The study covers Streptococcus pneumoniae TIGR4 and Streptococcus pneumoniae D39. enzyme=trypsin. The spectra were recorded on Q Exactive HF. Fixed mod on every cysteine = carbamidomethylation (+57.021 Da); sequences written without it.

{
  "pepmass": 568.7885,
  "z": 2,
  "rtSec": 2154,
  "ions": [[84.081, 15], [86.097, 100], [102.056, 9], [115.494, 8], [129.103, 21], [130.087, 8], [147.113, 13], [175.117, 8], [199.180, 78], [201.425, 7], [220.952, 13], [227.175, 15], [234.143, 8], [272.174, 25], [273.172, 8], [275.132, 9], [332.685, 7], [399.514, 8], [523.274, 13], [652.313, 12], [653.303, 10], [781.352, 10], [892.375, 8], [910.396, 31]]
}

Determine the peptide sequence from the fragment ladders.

The 2+ precursor at m/z 568.7885 corresponds to a neutral mass of 1135.562 Da.

y fragments, read from the C-terminus, starting with one water and one proton (19.018):
y1 175.117: +156.099 = R
y2 272.174: +97.057 = P
y4 523.274: +251.100 = a gap that may be H + N (this step gives no order)
y5 652.313: +129.039 = E
y6 781.352: +129.039 = E
y7 910.396: +129.044 = E
From: last y ion; to: whole peptide (MH+); difference: 226.17 = a gap consistent with L/I + L/I

Partial sequence: <gap 226.17>EEE<gap 251.100>PR.

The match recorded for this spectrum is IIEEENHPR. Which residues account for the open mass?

The gap of 226.17 is II, calculated 226.168.
The gap of 251.100 is NH, calculated 251.102.
Whole peptide: calculated 1135.562 Da, measured 1135.562.

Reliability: high
Fragment annotation:
y1 +R: 175.117
y2 +P: 272.174
y4 +NH: 523.274
y5 +E: 652.313
y6 +E: 781.352
y7 +E: 910.396
b2 +II: 227.175
y7-18: 892.375
a2: 199.180
Imm-L/I: 86.097
Imm-E: 102.056